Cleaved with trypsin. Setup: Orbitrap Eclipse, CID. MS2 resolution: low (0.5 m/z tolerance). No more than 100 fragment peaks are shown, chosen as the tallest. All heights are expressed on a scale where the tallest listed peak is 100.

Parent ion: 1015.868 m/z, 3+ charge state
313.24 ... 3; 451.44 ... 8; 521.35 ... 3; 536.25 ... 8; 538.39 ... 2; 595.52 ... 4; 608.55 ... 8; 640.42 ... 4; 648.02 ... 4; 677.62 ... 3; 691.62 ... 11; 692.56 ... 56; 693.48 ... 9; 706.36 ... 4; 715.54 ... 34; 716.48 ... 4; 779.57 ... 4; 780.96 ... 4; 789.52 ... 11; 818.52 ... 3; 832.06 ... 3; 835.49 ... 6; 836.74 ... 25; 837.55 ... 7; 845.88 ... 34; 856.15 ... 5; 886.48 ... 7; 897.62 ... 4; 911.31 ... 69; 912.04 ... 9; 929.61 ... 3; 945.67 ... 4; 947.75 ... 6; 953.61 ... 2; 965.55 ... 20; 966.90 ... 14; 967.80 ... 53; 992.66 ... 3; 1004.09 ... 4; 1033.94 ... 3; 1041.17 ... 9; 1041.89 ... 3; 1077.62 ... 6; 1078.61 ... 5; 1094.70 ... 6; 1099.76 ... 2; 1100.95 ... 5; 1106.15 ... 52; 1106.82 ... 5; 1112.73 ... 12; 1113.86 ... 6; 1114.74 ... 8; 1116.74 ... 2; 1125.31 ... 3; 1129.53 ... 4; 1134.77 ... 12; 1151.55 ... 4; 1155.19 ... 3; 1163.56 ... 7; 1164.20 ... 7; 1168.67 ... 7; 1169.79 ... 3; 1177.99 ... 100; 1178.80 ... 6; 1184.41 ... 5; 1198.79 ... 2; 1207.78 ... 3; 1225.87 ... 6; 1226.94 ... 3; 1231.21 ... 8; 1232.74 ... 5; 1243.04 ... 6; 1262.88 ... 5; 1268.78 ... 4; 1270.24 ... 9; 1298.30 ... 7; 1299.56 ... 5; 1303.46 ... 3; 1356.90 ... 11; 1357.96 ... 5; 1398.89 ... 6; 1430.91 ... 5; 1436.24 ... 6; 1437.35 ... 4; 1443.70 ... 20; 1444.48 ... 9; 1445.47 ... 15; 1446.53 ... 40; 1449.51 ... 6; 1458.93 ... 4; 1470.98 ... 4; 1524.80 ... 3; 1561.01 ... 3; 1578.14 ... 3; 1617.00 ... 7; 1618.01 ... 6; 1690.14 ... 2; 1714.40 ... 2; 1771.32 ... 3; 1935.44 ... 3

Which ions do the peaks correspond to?
b19++ (1177.99), b14++ (911.31), y4 (692.56), b15++ (967.80), b11++ (715.54), b13++ (845.88), y6 or b13-H2O++ (836.74), y7 (965.55), y8 (1112.73), y10 (1356.90), b5 (789.52), y4 iso1 (693.48), b16++ (1041.17), y1 (451.44), b6 (886.48), y12 (1617.00), b22++ (1298.30), y8-H2O (1094.70), y12 iso1 (1618.01), y9 (1225.87), y8 iso1 (1113.86), y10 iso1 (1357.96), y21++ (1299.56), y5 (779.57), y3 (595.52), y6-H2O (818.52), y9 iso1 (1226.94), b8-NH3 (1099.76), b8 (1116.74), b13 (1690.14)

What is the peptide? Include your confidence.
(tmtpro)-SGSPRPTEPTDFLMLFEGSPSGK(tmtpro) - 0.99